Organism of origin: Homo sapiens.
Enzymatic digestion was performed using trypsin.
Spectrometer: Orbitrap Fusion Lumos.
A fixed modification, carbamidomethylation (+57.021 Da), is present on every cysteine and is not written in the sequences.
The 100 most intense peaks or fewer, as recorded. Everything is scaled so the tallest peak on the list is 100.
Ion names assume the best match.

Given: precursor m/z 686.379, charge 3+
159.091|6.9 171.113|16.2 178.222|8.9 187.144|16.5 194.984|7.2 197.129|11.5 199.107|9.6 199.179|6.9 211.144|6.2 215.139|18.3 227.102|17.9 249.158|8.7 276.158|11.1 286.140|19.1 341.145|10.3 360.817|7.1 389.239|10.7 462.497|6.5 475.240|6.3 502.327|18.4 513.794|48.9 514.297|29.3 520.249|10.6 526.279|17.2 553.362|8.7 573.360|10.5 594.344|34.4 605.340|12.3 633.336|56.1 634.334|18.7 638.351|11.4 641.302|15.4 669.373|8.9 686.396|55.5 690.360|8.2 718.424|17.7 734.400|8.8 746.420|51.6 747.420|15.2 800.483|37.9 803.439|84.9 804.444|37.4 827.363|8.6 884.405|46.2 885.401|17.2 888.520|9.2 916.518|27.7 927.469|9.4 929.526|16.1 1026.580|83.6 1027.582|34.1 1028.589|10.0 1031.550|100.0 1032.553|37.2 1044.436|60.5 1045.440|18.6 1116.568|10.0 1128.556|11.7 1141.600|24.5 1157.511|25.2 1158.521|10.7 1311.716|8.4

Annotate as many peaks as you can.
IG internal at 171.11; PE-CO internal at 199.11; PE internal at 227.10; y2 at 276.16; GLD internal at 286.14; PEN internal at 341.15; y3 at 389.24; y4 at 502.33; y9++ at 513.79; y9++ isotope at 514.30; b4 at 520.25; y5 at 573.36; a5 at 605.34; b5 at 633.34; b5 isotope at 634.33; PENLAL internal at 638.35; a6 at 718.42; b6 at 746.42; b6 isotope at 747.42; y7 at 800.48; b7 at 803.44; b7 isotope at 804.44; b8 at 916.52; y8 at 929.53; y9 at 1026.58; y9 isotope at 1027.58; y9 2nd isotope at 1028.59; b9 at 1031.55; b9 isotope at 1032.55; y10 at 1141.60; y12 at 1311.72

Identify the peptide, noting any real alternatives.
AREYLIGLDPENLALLEK (prob. 99%)
Another precursor seems to contribute: LTICGWDFGFR (2+), giving b2 at 215.14; y4 at 526.28; y5 at 641.30; y7 at 884.41; y8 at 1044.44; y9 at 1157.51